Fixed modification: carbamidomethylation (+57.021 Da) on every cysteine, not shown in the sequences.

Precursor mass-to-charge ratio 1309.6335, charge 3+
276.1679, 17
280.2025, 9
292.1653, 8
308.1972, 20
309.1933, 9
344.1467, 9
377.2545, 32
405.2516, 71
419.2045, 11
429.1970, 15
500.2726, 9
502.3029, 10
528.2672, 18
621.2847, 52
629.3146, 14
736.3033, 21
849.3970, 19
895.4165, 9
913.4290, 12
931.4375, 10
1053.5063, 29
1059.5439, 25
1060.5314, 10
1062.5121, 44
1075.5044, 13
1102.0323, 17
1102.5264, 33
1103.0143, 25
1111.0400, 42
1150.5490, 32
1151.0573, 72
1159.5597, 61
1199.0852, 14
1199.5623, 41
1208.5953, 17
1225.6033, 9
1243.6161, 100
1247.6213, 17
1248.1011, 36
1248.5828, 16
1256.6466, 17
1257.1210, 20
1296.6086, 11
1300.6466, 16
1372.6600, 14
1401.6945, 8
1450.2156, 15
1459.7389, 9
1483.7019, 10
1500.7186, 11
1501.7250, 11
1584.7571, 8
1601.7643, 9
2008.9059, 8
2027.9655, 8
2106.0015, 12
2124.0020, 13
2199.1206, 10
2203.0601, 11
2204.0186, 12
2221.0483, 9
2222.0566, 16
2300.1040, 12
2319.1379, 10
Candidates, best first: unknown
Observed mass: 3925.879 Da

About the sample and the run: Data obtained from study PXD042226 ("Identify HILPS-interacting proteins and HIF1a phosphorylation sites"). Sample from Homo sapiens. Conditions of this sample: material: in vitro kinase reaction (recombinant GST-HIF1a); treatment: kinase: PLK1 T210D (active). Protease: trypsin. Run on Q Exactive, fragmented with HCD.